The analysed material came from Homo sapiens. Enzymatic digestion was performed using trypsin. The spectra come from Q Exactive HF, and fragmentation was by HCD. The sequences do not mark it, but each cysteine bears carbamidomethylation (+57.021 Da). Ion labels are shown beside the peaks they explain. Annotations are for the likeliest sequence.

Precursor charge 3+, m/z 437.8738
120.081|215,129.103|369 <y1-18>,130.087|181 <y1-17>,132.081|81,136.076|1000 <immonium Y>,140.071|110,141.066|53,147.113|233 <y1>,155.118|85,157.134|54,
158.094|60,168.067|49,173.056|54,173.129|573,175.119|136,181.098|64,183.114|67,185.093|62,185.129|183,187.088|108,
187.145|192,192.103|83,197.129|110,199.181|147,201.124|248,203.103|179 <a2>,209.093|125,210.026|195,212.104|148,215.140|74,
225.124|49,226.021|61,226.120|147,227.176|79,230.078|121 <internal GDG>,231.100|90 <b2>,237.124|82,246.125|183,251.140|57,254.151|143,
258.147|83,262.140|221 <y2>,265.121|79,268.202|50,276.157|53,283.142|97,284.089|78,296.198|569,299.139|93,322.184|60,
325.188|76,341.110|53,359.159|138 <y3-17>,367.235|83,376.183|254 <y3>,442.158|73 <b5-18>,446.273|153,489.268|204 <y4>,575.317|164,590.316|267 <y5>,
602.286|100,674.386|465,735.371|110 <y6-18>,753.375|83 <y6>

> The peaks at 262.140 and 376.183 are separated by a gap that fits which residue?
Gap 114.043: asparagine (N), residue mass 114.043.

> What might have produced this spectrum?
TEGDGVYTLNDK - near certain

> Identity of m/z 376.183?
The signal at m/z 376.183 is annotated y3: the last 3 residues (NDK), charge 1+.

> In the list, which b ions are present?
b2.

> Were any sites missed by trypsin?
Zero.

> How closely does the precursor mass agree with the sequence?
The theoretical m/z is 437.8736, which gives an error of +0.4 ppm.